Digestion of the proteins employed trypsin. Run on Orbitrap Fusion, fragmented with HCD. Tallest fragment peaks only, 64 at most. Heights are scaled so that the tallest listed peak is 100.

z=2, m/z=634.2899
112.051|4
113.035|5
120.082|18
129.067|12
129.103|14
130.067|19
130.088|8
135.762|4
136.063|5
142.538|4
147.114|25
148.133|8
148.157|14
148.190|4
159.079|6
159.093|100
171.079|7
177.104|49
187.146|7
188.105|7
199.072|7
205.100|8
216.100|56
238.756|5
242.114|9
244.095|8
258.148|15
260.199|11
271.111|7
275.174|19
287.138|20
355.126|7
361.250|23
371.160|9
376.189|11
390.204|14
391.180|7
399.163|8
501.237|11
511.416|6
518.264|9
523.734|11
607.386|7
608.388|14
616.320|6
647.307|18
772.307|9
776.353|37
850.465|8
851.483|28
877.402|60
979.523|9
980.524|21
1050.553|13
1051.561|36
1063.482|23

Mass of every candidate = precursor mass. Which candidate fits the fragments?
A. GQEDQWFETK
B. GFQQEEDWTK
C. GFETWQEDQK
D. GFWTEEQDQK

Result: D, GFWTEEQDQK.

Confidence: 99%
Fragment assignments: 120.082 -> imm F | 129.103 -> y1-H2O | 130.088 -> y1-NH3 | 147.114 -> y1 | 159.093 -> imm W | 177.104 -> a2 | 205.100 -> b2 | 244.095 -> int. QD | 258.148 -> y2-NH3 | 275.174 -> y2 | 390.204 -> y3 | 391.180 -> b3 | 501.237 -> y4-NH3 | 518.264 -> y4 | 523.734 -> y8-NH3++ | 647.307 -> y5 | 776.353 -> y6 | 877.402 -> y7 | 1063.482 -> y8
Probable co-eluting peptide: TNAENEFVTIK, 2+, precursor 633.33. Ions: 216.100 -> b2 | 260.199 -> y2 | 287.138 -> b3 | 361.250 -> y3 | 607.386 -> y5 | 979.523 -> y8 | 1050.553 -> y9